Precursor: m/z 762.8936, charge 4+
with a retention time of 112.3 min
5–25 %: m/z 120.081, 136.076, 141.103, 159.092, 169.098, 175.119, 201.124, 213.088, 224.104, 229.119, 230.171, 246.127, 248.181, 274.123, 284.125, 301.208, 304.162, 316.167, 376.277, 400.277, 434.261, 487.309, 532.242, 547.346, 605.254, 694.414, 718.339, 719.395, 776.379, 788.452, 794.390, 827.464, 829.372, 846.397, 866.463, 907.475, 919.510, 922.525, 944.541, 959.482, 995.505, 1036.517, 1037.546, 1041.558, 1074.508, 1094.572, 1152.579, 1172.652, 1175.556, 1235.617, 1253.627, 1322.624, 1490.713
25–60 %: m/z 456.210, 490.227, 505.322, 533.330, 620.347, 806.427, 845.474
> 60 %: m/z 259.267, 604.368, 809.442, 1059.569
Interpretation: [TMT6plex]-GFVAPSGVDLIC[Carbamidomethyl]IPAFTDIQIDGEER (very strong)
Calculated mass: 3047.5477 Da | Bond coverage: 19 of 25 | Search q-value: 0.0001 | Protein match: Stage V sporulation protein S (spoVS, P45693) | Neutral mass: 3047.545 Da
Ions assigned: {"F immonium": 120.081, "int(AP-CO)": 141.103, "int(AP)": 169.098, "y1": 175.119, "int(DL-CO)": 201.124, "int(DL)": 229.119, "tag ion": 230.171, "int(IC[Carbamidomethyl]-CO)": 246.127, "int(IC[Carbamidomethyl])": 274.123, "y2": 304.162, "int(PAF)": 316.167, "b2": 434.261, "int(PSGVD)": 456.210, "y4": 490.227, "int(PAFTD)": 532.242, "b3": 533.330, "b4": 604.368, "y5": 605.254, "y6": 718.339, "b6": 788.452, "b7-H2O": 827.464, "y7-NH3": 829.372, "b7": 845.474, "y7": 846.397, "b8": 944.541, "y8": 959.482, "y17++": 995.505, "b9-H2O": 1041.558, "b9": 1059.569, "y9": 1074.508, "b10": 1172.652, "y10": 1175.556, "y11": 1322.624, "y13": 1490.713}

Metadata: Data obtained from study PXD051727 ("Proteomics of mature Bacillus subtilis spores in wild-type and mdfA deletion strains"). The sample was obtained from Bacillus subtilis PY79. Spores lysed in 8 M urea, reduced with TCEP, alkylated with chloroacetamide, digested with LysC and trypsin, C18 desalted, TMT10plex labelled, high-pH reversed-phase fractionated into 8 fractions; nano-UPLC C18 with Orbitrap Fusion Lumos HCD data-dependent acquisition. Conditions of this sample: strain: PY79; material: mature spores; extract: high pH reversed-phase peptide fraction; fraction: 4. Digestion protease: trypsin.